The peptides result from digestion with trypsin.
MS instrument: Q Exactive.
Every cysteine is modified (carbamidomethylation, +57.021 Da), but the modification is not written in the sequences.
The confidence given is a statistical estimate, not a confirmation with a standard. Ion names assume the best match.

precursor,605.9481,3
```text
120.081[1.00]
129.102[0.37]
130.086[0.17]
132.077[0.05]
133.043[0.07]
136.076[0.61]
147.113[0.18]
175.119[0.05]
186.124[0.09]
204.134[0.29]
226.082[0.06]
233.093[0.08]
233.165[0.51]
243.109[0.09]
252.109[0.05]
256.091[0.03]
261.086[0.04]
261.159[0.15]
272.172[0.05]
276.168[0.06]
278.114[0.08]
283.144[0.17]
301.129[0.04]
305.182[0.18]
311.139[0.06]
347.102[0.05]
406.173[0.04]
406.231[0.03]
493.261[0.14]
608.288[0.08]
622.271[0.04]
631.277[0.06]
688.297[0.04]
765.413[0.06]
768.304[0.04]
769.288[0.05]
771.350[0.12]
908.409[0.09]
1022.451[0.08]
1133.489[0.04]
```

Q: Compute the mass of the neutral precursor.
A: 1814.822 Da; that is (m/z − 1.00728) times 3.

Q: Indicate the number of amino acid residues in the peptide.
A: Residue count: 15.

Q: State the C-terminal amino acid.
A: That is lysine (K).

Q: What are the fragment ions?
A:
147.113	y_1
204.134	y_2
305.182	y_3
406.231	y_4
493.261	y_5
608.288	y_6
771.350	y_7
1022.451	y_9
261.159	b_2
129.102	y_1-H2O
130.086	y_1-NH3
186.124	y_2-H2O
1133.489	y_10-NH3
631.277	y_11-NH3^2
688.297	y_12-NH3^2
233.165	a_2
243.109	internal NQ
252.109	internal NH
278.114	internal YN
283.144	internal FY-CO
301.129	internal HY
311.139	internal FY
406.173	internal YNQ
120.081	imm(F)
136.076	imm(Y)

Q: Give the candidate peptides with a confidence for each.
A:
* IFYNQQNHYDSTTGK - 0.99

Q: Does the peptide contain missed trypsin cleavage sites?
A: No missed sites.